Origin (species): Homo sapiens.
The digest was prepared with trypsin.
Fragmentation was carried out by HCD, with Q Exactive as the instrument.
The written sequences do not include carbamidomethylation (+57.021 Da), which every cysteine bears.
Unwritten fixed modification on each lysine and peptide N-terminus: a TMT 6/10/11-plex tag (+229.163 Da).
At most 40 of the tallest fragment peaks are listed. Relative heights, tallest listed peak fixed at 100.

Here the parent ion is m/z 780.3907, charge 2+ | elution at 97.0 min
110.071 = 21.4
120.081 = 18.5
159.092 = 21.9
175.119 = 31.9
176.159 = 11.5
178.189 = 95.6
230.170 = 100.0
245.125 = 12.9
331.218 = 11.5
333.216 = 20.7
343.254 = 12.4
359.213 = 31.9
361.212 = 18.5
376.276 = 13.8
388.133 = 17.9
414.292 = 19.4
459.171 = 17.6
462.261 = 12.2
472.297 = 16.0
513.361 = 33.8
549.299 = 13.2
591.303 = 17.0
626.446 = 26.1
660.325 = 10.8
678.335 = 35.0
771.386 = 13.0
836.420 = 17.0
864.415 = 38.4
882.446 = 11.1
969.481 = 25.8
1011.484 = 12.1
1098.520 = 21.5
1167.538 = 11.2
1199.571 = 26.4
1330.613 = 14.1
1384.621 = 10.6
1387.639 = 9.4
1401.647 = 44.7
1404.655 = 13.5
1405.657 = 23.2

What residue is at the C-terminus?
Arginine, R.

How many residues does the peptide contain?
It contains 11 residues.

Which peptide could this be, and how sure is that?
- MTESWFSSLSR (confidence 99%)

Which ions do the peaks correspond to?
Imm-F (120.081), Imm-W (159.092), y1 (175.119), intact tag (230.170), y2-NH3 (245.125), a1 (333.216), b1 (361.212), b2 (462.261), y5 (549.299), b3 (591.303), b4-H2O (660.325), b4 (678.335), p-H2O^2 (771.386), a5 (836.420), b5 (864.415), y7 (882.446), y8 (969.481), b6 (1011.484), b7 (1098.520), b8-H2O (1167.538), y10 (1199.571)

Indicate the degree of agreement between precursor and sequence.
Theoretical m/z = 780.3899, thus error = +1.0 ppm.

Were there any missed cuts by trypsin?
Zero missed sites.

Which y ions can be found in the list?
y1, y5, y7, y8 and y10.